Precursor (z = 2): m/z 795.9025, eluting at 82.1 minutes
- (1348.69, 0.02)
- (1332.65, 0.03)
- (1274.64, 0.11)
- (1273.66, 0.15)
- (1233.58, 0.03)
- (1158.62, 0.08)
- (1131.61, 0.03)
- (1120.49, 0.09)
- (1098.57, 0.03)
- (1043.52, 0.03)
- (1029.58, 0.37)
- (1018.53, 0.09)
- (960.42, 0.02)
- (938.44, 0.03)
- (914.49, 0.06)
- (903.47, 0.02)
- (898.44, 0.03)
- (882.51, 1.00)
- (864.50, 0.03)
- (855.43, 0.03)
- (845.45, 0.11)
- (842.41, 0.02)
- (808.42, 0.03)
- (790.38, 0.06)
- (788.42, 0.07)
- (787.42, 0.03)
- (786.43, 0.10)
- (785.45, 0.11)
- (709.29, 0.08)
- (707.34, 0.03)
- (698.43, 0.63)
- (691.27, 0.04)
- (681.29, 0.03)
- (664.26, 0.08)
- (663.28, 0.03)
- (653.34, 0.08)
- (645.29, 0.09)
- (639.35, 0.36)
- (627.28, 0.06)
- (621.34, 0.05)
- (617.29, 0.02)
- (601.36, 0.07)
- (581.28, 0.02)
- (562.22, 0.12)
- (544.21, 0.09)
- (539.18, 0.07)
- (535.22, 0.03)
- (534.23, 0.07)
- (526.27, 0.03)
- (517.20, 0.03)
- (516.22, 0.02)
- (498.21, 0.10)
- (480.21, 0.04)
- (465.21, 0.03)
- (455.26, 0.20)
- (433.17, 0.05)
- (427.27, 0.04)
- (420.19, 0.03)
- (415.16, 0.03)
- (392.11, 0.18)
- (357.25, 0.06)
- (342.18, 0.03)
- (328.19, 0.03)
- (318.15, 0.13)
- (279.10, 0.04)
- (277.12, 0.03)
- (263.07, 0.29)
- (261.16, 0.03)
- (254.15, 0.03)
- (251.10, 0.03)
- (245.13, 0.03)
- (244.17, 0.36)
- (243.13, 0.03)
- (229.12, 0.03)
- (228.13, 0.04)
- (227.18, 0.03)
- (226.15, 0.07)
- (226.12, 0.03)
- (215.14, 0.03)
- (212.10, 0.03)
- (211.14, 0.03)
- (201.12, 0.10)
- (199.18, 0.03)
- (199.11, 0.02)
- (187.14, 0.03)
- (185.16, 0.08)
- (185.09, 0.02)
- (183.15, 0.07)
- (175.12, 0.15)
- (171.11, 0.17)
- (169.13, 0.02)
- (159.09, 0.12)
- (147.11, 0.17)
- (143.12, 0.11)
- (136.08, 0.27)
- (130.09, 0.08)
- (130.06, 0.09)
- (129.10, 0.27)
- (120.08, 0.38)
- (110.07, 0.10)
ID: GLM(+15.99)DEFPSPPFLPK, good, 90%
Mods: oxidation on M3; Theoretical neutral mass: 1589.7800 Da; Error: +6.6 ppm; Explained intensity: 64%; Bonds covered: 11 of 13; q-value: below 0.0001; Protein: H15 domain-containing protein (100121809, A0A7M7LMQ1); Residues: 134-147; Taxon: Nasonia vitripennis; Measured neutral mass: 1589.790 Da
Peak identities: 120.08 is imm(F) | 129.10 is y1-18 | 130.09 is y1-17 | 143.12 is a2 | 147.11 is y1 | 171.11 is b2 | 183.15 is internal-LP-28 | 185.09 is internal-PS | 211.14 is internal-LP | 226.15 is y2-18 | 244.17 is y2 | 245.13 is internal-FP | 254.15 is b3-64 | 261.16 is internal-FL | 263.07 is internal-M(+15.99)D | 277.12 is internal-EF | 318.15 is b3 | 342.18 is internal-PPF | 357.25 is y3 | 415.16 is b4-18 | 433.17 is b4 | 455.26 is internal-PPFL | 526.27 is internal-PSPPF | 539.18 is internal-M(+15.99)DEF | 544.21 is b5-18 | 562.22 is b5 | 601.36 is y5 | 639.35 is internal-PSPPFL | 645.29 is b6-64 | 681.29 is a6 | 691.27 is b6-18 | 698.43 is y6 | 709.29 is b6 | 785.45 is y7 | 864.50 is y8-18 | 882.51 is y8 | 1029.58 is y9 | 1158.62 is y10 | 1273.66 is y11

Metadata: Species of origin: Nasonia vitripennis. Proteolysis was carried out with trypsin. MS instrument: Q Exactive HF.